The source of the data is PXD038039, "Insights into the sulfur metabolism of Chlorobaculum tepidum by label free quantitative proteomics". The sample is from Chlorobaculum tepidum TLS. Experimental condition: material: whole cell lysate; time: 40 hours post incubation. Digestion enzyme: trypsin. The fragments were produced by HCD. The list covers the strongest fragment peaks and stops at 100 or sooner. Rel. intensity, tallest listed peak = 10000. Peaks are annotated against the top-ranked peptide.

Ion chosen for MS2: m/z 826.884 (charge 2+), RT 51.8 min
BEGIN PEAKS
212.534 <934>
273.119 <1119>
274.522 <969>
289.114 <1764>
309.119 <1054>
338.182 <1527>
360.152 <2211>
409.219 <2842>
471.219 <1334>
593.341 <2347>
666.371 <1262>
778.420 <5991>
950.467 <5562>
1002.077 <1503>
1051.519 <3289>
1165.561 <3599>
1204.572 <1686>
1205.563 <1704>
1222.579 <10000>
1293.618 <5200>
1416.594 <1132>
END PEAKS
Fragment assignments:
273.119	internal SNA
289.114	b3
338.182	y2
360.152	b4
409.219	y3
593.341	y5
778.420	y7
950.467	y9
1051.519	y10
1165.561	y11
1204.572	y12-H2O
1205.563	y12-NH3
1222.579	y12
1293.618	y13
Shortlist:
1) SSNAAGNTGDGQAIAYR - 99%
Elemental formula: C66H105N23O27
Theoretical neutral mass: 1651.7550 Da
Intensity explained: 86%
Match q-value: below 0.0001
Organism: Chlorobaculum tepidum
Observed mass: 1651.753 Da